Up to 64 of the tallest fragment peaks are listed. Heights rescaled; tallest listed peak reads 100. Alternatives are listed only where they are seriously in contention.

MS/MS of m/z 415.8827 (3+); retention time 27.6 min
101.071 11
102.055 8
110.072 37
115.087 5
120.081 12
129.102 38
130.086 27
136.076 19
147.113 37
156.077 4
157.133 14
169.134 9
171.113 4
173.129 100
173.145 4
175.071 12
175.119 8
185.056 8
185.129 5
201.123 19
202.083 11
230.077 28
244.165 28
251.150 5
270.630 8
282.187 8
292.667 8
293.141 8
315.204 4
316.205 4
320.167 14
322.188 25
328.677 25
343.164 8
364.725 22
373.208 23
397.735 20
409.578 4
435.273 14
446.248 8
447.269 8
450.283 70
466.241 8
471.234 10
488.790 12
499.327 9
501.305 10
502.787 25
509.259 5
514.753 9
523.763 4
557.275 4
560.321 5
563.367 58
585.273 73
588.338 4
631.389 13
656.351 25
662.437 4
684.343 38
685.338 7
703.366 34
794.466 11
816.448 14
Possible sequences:
1) SLNDISDKPEK (confidence 99%)
Molecular formula: C52H88N14O21
Calculated mass: 1244.6248 Da
Explained intensity: 30%
Organism: Mus musculus
Observed mass: 1244.626 Da
Order not shown by the fragments: S1-L2, S6-D7, P9-E10
Peak assignments:
101.071 11 ?
102.055 8 imm. E
110.072 37 ?
115.087 5 ?
120.081 12 ?
129.102 38 y1-H2O
130.086 27 y1-NH3
136.076 19 ?
147.113 37 y1
156.077 4 ?
157.133 14 ?
169.134 9 ?
171.113 4 ?
173.129 100 a2
173.145 4 ?
175.071 12 ?
175.119 8 ?
185.056 8 ?
185.129 5 ?
201.123 19 b2
202.083 11 ?
230.077 28 ?
244.165 28 ?
251.150 5 ?
270.630 8 ?
282.187 8 ?
292.667 8 ?
293.141 8 ?
315.204 4 ?
316.205 4 ?
320.167 14 ?
322.188 25 ?
328.677 25 ?
343.164 8 int(LND)
364.725 22 ?
373.208 23 y3
397.735 20 ?
409.578 4 ?
435.273 14 ?
446.248 8 ?
447.269 8 ?
450.283 70 ?
466.241 8 y8^2
471.234 10 ?
488.790 12 ?
499.327 9 ?
501.305 10 y4
502.787 25 ?
509.259 5 ?
514.753 9 y9-NH3^2
523.763 4 ?
557.275 4 ?
560.321 5 ?
563.367 58 ?
585.273 73 ?
588.338 4 ?
631.389 13 ?
656.351 25 ?
662.437 4 ?
684.343 38 ?
685.338 7 ?
703.366 34 y6
794.466 11 ?
816.448 14 y7

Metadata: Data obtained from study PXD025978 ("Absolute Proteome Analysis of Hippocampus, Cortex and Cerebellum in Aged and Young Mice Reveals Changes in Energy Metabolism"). organism=Mus musculus. Recorded for this sample: strain: C57BL/10J; extract: SDS lysate, MED FASP LysC and trypsin digest. The protease here was trypsin. Instrument: Q Exactive HF, HCD.